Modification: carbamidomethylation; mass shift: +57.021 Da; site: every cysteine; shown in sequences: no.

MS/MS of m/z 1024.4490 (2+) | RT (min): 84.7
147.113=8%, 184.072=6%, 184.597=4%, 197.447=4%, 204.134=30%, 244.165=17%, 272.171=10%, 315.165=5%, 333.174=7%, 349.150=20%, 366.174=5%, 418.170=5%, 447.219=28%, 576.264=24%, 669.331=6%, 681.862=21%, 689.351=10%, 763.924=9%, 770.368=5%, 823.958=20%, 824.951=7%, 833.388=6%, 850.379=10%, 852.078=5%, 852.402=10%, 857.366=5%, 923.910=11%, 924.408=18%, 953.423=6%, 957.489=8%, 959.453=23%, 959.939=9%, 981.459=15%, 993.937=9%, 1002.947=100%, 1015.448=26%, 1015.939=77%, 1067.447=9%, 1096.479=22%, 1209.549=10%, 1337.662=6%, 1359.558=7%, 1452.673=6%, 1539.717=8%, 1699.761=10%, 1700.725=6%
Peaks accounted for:
y1 147.113
b2-H2O 184.072
y2 204.134
y3-H2O 315.165
y3 333.174
b3 349.150
y4 447.219
y5 576.264
y11++ 669.331
y6 689.351
y13++ 770.368
y14++ 850.379
y7 852.402
y15++ 923.910
y15++ M+1 924.408
y8 981.459
precursor-H2O++ 1015.448
precursor-NH3++ 1015.939
b9 1067.447
y9 1096.479
y10 1209.549
y11 1337.662
b11 1359.558
y12 1452.673
y13 1539.717
y14 1699.761
Call: [Carbamyl]-SAFCSDKLDEYLENEGK, probability 99%
Modifications: carbamylation on the N-terminus; Formula: C86H130N22O34S; Precursor error: -0.3 ppm; From protein: MAX gene-associated protein (MGA, Q8IWI9); Protein positions: 820-836; Neutral mass: 2046.883 Da; Order not fixed by the main ion series: S1-A2

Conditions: Species sampled: Homo sapiens. Conditions of this sample: strain: U2OS; treatment: untreated; time: 0 h; extract: His10-SUMO-2 conjugate purification (denaturing). Proteolytic enzyme: trypsin. The spectra were recorded with HCD fragmentation.